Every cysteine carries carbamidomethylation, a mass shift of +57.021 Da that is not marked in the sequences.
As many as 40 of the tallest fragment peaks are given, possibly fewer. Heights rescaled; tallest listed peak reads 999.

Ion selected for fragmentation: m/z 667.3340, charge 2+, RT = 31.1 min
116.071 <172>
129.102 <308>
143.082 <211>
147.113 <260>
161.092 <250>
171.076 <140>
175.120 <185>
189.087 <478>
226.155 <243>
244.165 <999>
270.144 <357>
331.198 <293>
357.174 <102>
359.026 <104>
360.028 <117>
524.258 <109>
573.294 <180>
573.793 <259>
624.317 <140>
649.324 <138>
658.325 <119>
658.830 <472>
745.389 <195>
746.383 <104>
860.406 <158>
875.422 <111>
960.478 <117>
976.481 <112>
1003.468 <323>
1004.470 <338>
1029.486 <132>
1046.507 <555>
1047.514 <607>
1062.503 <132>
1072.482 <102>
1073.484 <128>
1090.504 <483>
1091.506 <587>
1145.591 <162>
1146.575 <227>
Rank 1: STVSVDREESPK [secure, 99%]
Modifications: none; Calculated monoisotopic mass: 1332.6521 Da; Explained intensity: 75%; Bond coverage: 7 of 11; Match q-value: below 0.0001; Precursor neutral mass: 1332.653 Da
Peak labels: 244.165 = y(2), 1047.514 = y(9) isotope, 1091.506 = b(10) isotope, 1046.507 = y(9), 1090.504 = b(10), 189.087 = b(2), 270.144 = b(3)-H2O, 1004.470 = b(9) isotope, 1003.468 = b(9), 129.102 = y(1)-H2O, 331.198 = y(3), 147.113 = y(1), 161.092 = a(2), 226.155 = y(2)-H2O, 745.389 = b(7), 573.294 = y(10)++, 1145.591 = y(10), 860.406 = y(7), 171.076 = b(2)-H2O, 1029.486 = y(9)-NH3, 1062.503 = a(10), 1073.484 = b(10)-NH3, 658.325 = parent-H2O++, 357.174 = b(4)-H2O, 1072.482 = b(10)-H2O

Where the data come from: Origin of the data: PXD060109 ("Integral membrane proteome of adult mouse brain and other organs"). Organism: Mus musculus. Experimental condition: genotype: wild type; material: kidney; extract: integral membrane fraction (carbonate-extracted); time: adult. Digestion: trypsin.